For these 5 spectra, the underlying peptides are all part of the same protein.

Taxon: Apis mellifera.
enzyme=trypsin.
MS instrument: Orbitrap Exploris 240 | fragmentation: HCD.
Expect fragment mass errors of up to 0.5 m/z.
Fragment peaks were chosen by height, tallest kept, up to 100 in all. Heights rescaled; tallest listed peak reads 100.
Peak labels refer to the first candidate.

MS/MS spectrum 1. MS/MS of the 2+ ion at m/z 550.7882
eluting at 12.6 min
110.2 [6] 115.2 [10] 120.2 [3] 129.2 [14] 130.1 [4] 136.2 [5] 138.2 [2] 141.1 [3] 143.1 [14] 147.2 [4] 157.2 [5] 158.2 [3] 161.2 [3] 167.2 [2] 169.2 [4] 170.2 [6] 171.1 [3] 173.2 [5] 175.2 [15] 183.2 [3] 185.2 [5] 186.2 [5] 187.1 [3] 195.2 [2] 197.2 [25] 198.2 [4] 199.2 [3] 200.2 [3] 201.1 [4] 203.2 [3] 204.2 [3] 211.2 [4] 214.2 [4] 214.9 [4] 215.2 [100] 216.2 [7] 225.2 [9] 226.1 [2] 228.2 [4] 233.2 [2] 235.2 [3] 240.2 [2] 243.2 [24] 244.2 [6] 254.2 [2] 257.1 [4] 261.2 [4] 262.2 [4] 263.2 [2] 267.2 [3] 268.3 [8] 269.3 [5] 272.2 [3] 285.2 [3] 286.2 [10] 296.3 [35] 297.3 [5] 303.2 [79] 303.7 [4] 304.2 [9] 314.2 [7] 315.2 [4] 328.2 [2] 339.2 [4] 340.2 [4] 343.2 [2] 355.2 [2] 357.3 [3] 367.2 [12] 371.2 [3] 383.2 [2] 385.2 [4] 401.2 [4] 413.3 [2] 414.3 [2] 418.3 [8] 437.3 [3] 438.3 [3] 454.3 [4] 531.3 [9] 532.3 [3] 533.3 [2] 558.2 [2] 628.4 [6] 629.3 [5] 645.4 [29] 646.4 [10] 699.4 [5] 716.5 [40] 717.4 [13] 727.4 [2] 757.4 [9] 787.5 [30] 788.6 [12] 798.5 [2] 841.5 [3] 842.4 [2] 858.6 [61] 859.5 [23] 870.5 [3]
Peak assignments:
| m/z | ion |
|---|---|
| 175.2 | y1 |
| 303.2 | y2 |
| 418.3 | y3 |
| 531.3 | y4 |
| 645.4 | y5 |
| 716.5 | y6 |
| 787.5 | y7 |
| 858.6 | y8 |
| 243.2 | b2 |
| 314.2 | b3 |
| 798.5 | b8 |
| 157.2 | y1-H2O |
| 285.2 | y2-H2O |
| 401.2 | y3-NH3 |
| 628.4 | y5-NH3 |
| 699.4 | y6-NH3 |
| 841.5 | y8-NH3 |
| 225.2 | b2-H2O |
| 296.3 | b3-H2O |
| 367.2 | b4-H2O |
| 215.2 | a2 |
| 357.3 | a4 |
| 286.2 | a3 or y2-NH3 |
| 532.3 | y4 13C |
| 646.4 | y5 13C |
| 717.4 | y6 13C |
| 788.6 | y7 13C |
| 842.4 | y8-NH3 13C |
| 859.5 | y8 13C |
Possible identities:
1) EIAAANLDQR [confident]

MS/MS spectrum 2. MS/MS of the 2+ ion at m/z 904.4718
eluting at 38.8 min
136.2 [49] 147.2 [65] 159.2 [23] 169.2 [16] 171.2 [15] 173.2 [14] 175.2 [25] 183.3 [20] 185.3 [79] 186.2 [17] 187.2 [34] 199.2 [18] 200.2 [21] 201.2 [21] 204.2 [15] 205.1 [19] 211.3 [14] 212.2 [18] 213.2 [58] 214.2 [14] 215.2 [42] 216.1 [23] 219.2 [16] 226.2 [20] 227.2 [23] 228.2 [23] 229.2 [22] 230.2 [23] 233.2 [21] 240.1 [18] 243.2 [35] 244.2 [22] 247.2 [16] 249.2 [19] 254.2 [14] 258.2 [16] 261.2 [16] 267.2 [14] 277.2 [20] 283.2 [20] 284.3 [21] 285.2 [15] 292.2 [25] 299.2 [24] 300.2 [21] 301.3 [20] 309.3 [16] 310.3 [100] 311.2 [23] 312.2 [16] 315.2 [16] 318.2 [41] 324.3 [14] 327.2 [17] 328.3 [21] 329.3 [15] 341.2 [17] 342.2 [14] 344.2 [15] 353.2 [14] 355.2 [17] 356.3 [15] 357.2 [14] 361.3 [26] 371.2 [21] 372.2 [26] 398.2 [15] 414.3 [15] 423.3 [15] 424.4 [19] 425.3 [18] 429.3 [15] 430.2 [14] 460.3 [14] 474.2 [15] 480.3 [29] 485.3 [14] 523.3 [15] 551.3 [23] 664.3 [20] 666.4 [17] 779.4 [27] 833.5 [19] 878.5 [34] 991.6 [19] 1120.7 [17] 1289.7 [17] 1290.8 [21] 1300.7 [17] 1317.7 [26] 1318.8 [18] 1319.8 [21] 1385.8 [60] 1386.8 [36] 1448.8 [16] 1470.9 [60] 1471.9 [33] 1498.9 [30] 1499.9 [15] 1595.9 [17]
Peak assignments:
| m/z | ion |
|---|---|
| 147.2 | y1 |
| 310.3 | y2 |
| 423.3 | y3 |
| 480.3 | y4 |
| 666.4 | y5 |
| 1319.8 | y11 |
| 1448.8 | y12 |
| 1595.9 | y13 |
| 213.2 | b2 |
| 1385.8 | b12 |
| 1498.9 | b13 |
| 292.2 | y2-H2O |
| 185.3 | a2 |
| 1300.7 | a11 |
| 136.2 | imm(Y) |
| 159.2 | imm(W) |
| 1386.8 | b12 13C |
| 1499.9 | b13 13C |
Possible identities:
1) VLFESPRPESWGIYK [confident]

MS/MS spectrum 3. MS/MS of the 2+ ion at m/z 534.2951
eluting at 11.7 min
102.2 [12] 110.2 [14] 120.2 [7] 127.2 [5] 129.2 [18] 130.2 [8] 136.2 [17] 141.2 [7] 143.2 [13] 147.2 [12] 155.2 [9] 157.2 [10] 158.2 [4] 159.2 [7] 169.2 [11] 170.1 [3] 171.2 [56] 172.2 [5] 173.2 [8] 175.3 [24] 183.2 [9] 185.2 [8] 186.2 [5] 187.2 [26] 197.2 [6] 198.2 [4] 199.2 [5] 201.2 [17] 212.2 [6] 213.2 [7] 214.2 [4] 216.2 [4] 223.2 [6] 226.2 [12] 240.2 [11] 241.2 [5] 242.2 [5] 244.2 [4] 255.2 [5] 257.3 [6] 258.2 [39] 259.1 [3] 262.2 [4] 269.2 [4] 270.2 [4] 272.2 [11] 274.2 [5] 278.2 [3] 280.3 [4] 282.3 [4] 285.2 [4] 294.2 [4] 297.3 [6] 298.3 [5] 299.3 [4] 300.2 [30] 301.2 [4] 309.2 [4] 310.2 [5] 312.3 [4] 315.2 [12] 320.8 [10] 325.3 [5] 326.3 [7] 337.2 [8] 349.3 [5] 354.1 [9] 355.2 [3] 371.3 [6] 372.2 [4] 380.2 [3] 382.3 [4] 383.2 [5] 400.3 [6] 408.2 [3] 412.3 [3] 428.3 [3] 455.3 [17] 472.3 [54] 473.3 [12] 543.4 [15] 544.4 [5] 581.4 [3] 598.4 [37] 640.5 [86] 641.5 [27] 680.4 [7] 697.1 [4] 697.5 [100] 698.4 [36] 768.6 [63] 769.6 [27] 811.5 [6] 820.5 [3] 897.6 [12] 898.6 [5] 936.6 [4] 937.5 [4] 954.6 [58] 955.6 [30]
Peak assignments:
| m/z | ion |
|---|---|
| 175.3 | y1 |
| 274.2 | y2 |
| 472.3 | y4 |
| 543.4 | y5 |
| 640.5 | y6 |
| 320.8 | y6++ |
| 697.5 | y7 |
| 768.6 | y8 |
| 897.6 | y9 |
| 954.6 | y10 |
| 171.2 | b2 |
| 300.2 | b3 |
| 371.3 | b4 |
| 428.3 | b5 |
| 157.2 | y1-H2O |
| 257.3 | y2-NH3 |
| 455.3 | y4-NH3 |
| 680.4 | y7-NH3 |
| 936.6 | y10-H2O |
| 282.3 | b3-H2O |
| 143.2 | a2 |
| 272.2 | a3 |
| 400.3 | a5 |
| 473.3 | y4 13C |
| 544.4 | y5 13C |
| 641.5 | y6 13C |
| 698.4 | y7 13C |
| 769.6 | y8 13C |
| 898.6 | y9 13C |
| 955.6 | y10 13C |
Possible identities:
1) IGEAGPAPTVR [confident]

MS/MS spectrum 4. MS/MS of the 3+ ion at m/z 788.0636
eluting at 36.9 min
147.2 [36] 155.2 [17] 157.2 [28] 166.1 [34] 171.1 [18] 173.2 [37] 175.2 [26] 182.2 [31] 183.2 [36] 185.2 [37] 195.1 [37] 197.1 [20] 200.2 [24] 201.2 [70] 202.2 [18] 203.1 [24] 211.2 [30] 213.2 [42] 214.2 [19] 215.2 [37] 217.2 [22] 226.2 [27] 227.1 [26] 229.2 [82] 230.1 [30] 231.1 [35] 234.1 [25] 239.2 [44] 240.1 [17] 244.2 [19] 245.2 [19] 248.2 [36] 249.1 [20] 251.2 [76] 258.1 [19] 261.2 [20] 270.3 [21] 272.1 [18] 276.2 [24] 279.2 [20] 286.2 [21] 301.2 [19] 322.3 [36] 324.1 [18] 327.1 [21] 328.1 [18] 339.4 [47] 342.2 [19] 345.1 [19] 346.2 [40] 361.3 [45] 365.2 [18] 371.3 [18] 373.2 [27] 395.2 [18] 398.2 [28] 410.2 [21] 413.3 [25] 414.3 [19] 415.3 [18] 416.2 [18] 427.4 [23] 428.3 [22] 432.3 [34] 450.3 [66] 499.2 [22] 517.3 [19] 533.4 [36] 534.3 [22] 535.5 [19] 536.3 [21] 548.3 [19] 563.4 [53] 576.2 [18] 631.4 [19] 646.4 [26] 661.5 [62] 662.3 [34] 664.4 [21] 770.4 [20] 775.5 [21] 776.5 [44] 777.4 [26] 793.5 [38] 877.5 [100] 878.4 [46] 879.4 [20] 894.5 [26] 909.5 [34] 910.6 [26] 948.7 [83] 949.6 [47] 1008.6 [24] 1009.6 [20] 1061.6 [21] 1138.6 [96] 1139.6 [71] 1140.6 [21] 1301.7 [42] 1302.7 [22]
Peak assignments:
| m/z | ion |
|---|---|
| 147.2 | y1 |
| 248.2 | y2 |
| 361.3 | y3 |
| 432.3 | y4 |
| 533.4 | y5 |
| 661.5 | y7 |
| 776.5 | y8 |
| 877.5 | y9 |
| 948.7 | y10 |
| 1061.6 | y11 |
| 251.2 | b2 |
| 322.3 | b3 |
| 450.3 | b4 |
| 563.4 | b5 |
| 664.4 | b6 |
| 793.5 | b7 |
| 894.5 | b8 |
| 1138.6 | b10 |
| 1301.7 | b11 |
| 646.4 | b6-H2O |
| 775.5 | b7-H2O |
| 777.4 | y8 13C |
| 878.4 | y9 13C |
| 949.6 | y10 13C |
| 1139.6 | b10 13C |
| 1302.7 | b11 13C |
Possible identities:
1) IHAQLTETEDYLATDGATALTK [confident]

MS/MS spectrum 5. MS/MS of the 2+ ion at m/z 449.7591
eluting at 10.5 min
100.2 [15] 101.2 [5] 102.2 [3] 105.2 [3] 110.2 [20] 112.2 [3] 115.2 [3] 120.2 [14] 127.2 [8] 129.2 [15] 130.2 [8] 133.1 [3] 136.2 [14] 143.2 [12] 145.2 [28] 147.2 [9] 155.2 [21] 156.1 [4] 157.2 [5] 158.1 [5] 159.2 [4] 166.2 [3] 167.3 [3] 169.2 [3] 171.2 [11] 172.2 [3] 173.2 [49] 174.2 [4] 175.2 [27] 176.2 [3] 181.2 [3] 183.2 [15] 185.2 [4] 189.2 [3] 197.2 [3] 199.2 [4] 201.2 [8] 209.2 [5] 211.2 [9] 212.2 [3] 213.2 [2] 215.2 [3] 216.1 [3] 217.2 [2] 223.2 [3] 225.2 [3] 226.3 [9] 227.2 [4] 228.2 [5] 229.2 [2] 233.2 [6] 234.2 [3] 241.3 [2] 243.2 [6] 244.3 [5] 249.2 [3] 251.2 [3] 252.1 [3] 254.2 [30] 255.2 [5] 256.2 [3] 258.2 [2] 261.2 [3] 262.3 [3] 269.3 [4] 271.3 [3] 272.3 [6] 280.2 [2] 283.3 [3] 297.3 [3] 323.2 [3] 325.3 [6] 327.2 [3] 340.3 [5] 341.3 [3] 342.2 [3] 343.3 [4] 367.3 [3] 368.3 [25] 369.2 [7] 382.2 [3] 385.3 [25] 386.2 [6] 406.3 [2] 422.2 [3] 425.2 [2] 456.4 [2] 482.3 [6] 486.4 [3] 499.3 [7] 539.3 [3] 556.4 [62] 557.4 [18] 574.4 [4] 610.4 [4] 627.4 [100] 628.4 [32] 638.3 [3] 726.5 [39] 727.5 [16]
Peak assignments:
| m/z | ion |
|---|---|
| 175.2 | y1 |
| 385.3 | y3 |
| 499.3 | y4 |
| 556.4 | y5 |
| 627.4 | y6 |
| 726.5 | y7 |
| 173.2 | b2 |
| 272.3 | b3 |
| 343.3 | b4 |
| 157.2 | y1-H2O |
| 158.1 | y1-NH3 |
| 271.3 | y2-NH3 |
| 368.3 | y3-NH3 |
| 482.3 | y4-NH3 |
| 539.3 | y5-NH3 |
| 155.2 | b2-H2O |
| 254.2 | b3-H2O |
| 325.3 | b4-H2O |
| 145.2 | a2 |
| 369.2 | y3-NH3 13C |
| 386.2 | y3 13C |
| 557.4 | y5 13C |
| 628.4 | y6 13C |
| 727.5 | y7 13C |
Possible identities:
1) ATVAGNPIR [confident]

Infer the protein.
Laminin subunit gamma-1 (LOC409474, A0A7M7MQZ9).